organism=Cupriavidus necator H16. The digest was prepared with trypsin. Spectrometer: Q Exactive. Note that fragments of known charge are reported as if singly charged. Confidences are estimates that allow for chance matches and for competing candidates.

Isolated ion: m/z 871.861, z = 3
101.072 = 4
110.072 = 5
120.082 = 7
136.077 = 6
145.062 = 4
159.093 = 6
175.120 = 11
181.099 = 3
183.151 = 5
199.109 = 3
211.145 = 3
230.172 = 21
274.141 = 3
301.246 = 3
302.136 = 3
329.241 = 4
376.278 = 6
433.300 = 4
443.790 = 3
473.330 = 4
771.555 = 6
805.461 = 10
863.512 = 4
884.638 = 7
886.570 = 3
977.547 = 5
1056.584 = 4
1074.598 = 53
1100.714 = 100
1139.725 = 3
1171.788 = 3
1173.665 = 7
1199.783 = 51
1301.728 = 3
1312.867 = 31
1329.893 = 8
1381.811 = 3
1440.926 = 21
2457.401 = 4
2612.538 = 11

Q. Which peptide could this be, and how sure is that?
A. [+229.1629]-K[+229.1629]LALTDVIQVPTAPIGIYSR
Chance of being right: 99%
Other contenders: none close

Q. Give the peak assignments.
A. 1100.714 b(6) | 1074.598 y(10) | 1199.783 b(7) | 1312.867 b(8) | 1440.926 b(9) | 230.172 intact tag | 175.120 y(1) | 805.461 y(7) | 1173.665 y(11) | 884.638 b(4) | 136.077 immonium Y | 771.555 b(3) | 977.547 y(9) | 183.151 internal-PI-CO | 101.072 immonium Q | 1056.584 y(10)-H2O | 211.145 internal-PI | 1171.788 a(7) | 199.109 internal-PT | 1301.728 y(12) | 181.099 internal-PT-H2O

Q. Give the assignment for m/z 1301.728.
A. m/z 1301.728 is labelled y(12), which refers to the last 12 residues (QVPTAPIGIYSR), charge 1+.

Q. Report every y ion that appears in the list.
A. y1, y7, y9, y10, y11 and y12.

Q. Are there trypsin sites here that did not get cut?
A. 1 missed: after K1.

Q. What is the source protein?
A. Lipoprotein (H16_B2232, Q0JZ10), residues 102 to 121.